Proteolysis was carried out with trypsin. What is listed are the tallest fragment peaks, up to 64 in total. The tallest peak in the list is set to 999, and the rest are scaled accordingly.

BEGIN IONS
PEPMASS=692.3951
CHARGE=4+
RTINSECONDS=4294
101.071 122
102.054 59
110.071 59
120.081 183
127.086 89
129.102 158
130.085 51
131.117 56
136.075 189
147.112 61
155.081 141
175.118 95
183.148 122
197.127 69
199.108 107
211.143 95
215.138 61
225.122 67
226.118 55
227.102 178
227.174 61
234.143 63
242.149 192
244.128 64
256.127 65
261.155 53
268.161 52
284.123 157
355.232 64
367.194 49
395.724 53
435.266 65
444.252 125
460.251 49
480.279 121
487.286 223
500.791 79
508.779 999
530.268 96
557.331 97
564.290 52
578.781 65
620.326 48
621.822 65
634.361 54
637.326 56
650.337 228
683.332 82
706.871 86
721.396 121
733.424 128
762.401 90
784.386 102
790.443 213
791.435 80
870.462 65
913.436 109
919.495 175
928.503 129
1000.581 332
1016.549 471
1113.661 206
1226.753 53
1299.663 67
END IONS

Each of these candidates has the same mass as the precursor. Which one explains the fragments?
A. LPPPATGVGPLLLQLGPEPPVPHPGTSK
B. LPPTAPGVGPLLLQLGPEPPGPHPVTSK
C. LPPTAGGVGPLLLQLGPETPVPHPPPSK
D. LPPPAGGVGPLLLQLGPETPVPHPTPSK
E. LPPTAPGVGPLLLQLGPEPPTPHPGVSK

E - LPPTAPGVGPLLLQLGPEPPTPHPGVSK. Matched b and y ions per candidate: 17 for A, 18 for B, 4 for C, 4 for D and 20 for E.

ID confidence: 0.95
Assigned peaks: Q immonium 101.071 | E immonium 102.054 | H immonium 110.071 | int(PG-CO) 127.086 | y(1)-H2O 129.102 | y(1)-NH3 130.085 | y(1) 147.112 | int(PG) 155.081 | a(2) 183.148 | int(PT) 199.108 | b(2) 211.143 | int(APG) 226.118 | int(PE) 227.102 | int(LL) 227.174 | y(2) 234.143 | int(LQ) 242.149 | int(GVS) 244.128 | int(GPL) 268.161 | int(GPE) 284.123 | int(LLQ) 355.232 | int(PPTA) 367.194 | y(9)^2 460.251 | b(5) 480.279 | y(5) 487.286 | y(10)^2 508.779 | int(PPTPH) 530.268 | y(11)-H2O^2 564.290 | y(12)^2 621.822 | b(7) 634.361 | y(13)^2 650.337 | y(14)^2 706.871 | y(7) 721.396 | b(8) 733.424 | y(15)-NH3^2 762.401 | b(9) 790.443 | b(9) iso1 791.435 | y(9) 919.495 | b(11) 1000.581 | y(10) 1016.549 | b(12) 1113.661 | b(13) 1226.753 | y(13) 1299.663